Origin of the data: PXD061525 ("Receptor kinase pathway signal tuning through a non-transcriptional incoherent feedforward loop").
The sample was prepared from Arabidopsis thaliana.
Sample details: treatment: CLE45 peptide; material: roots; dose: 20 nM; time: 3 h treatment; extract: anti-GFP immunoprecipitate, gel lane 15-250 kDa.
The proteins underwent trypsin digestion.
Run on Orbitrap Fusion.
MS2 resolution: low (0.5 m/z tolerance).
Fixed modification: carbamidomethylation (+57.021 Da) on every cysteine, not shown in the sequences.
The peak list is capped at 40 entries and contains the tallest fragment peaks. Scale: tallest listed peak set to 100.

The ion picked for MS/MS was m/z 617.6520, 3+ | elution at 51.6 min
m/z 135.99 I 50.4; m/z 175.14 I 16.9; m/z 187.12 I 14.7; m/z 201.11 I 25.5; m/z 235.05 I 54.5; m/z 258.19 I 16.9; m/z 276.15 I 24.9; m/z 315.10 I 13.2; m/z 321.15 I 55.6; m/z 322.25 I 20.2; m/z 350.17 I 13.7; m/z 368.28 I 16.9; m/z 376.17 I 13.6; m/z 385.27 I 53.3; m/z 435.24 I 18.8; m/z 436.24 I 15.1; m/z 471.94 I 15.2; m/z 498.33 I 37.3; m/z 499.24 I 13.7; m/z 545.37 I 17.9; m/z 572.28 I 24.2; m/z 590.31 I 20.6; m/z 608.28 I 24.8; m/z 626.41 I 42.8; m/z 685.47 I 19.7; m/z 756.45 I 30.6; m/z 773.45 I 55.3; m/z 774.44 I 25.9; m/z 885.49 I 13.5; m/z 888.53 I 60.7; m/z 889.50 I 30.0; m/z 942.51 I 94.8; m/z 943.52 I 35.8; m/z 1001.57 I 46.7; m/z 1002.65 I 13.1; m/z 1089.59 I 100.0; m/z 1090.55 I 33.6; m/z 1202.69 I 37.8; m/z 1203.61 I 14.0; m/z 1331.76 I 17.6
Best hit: VYGEAELFGEAIHLFR (0.99)
Chemical formula: C87H127N21O24 | Calculated mass: 1849.9363 Da | Precursor mass error: -1.1 ppm | Matched intensity: 49% | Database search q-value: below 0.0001 | Neutral mass: 1849.934 Da | Order not fixed by the main ion series: V1-A5, L14-F15
Ions assigned:
135.99: imm(Y)
175.14: y1
235.05: a2
315.10: y8+++
435.24: y3
471.94: y8++
545.37: y9++
572.28: y4
685.47: y5
756.45: y6
885.49: y7
942.51: y8
943.52: y8 isotope
1089.59: y9
1090.55: y9 isotope
1202.69: y10
1203.61: y10 isotope
1331.76: y11